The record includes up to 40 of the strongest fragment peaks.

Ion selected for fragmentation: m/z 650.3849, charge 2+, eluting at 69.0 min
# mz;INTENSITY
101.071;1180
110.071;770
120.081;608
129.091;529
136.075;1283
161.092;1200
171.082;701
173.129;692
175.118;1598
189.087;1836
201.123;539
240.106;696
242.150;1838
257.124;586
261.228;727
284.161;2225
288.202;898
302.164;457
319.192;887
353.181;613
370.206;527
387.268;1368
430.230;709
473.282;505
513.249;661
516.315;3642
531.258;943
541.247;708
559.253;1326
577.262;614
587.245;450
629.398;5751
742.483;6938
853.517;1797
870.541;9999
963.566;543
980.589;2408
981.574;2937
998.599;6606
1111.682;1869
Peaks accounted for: 101.07 is imm(Q), 161.09 is a2, 173.13 is internal-SL-CO, 175.12 is y1, 189.09 is b2, 201.12 is internal-SL, 242.15 is internal-LQ, 257.12 is internal-QQ, 284.16 is b3-H2O, 288.20 is y2, 370.21 is internal-LQQ, 387.27 is y3, 430.23 is b4, 516.32 is y4, 629.40 is y5, 742.48 is y6, 853.52 is y7-NH3, 870.54 is y7, 980.59 is y8-H2O, 981.57 is y8-NH3, 998.60 is y8, 1111.68 is y9
Plausible peptides:
1. TSLQQLIEVLR: 99%
Chemical formula: C57H102N16O18
Monoisotopic mass: 1298.7558 Da
Mass error: -0.4 ppm
Intensity explained: 81%
Bonds covered: 9 of 10
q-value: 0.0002

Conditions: Proteins were cut into peptides with trypsin.